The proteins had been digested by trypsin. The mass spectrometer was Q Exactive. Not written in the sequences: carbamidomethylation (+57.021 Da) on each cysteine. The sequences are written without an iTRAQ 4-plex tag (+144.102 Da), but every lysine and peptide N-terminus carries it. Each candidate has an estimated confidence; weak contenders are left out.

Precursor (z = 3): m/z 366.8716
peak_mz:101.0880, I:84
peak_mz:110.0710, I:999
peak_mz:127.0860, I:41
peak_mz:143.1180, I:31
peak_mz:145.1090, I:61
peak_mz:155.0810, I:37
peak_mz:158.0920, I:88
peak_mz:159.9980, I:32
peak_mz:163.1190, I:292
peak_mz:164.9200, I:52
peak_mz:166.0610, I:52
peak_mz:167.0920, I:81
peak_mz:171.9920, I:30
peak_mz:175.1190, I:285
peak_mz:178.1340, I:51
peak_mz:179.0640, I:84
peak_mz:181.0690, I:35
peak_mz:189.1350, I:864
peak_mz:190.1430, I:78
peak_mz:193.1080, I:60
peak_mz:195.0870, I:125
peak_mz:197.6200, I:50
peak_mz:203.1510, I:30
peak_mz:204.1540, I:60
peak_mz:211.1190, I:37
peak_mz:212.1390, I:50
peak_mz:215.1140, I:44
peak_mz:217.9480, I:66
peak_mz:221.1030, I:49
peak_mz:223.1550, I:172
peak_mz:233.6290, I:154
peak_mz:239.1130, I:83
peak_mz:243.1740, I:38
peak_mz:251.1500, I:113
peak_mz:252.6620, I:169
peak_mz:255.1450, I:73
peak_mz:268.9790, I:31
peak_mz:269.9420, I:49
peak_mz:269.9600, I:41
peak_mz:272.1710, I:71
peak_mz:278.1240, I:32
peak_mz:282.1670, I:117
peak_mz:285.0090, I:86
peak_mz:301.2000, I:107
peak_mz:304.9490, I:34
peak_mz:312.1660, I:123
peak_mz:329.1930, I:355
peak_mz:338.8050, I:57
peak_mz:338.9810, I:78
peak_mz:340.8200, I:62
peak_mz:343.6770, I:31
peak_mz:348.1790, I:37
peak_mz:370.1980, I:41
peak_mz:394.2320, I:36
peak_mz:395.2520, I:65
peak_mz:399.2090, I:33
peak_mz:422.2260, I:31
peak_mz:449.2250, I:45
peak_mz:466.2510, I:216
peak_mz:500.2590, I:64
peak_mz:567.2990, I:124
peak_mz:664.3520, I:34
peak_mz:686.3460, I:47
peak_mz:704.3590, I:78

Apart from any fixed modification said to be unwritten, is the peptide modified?
Negative.

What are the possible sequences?
HLHTHGPR
Assignment confidence: 99%
Not ruled out: none close

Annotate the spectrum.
{"H immonium": 110.0710, "y3": 329.1930, "y1": 175.1190, "y4": 466.2510, "int. LH-CO": 223.1550, "y4 2+": 233.6290, "int. HG": 195.0870, "y5": 567.2990, "y3-NH3": 312.1660, "b1": 282.1670, "int. LH": 251.1500, "y1-NH3": 158.0920, "int. HT": 239.1130, "int. HG-CO": 167.0920, "y6": 704.3590, "y2-NH3": 255.1450, "y2": 272.1710, "b2": 395.2520, "whole tag": 145.1090, "int. HT-H2O": 221.1030, "y6-H2O": 686.3460, "y4-NH3": 449.2250, "int. GP-CO": 127.0860, "int. GP": 155.0810, "int. HT-CO": 211.1190, "y6-H2O 2+": 343.6770}